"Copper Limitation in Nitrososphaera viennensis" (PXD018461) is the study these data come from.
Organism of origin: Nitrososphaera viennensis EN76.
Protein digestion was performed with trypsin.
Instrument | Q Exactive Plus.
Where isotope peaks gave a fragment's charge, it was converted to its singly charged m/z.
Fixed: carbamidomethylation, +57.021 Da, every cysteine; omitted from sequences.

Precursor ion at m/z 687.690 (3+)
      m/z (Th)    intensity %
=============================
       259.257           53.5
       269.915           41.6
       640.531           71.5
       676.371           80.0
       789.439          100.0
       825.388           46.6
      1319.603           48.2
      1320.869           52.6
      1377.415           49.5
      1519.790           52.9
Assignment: STDLSPDWSGIILVFDPAK
Estimated confidence: 60%
Could also be: none
Observed mass: 2060.048 Da
Fragment annotation: 789.439 y7, 676.371 y6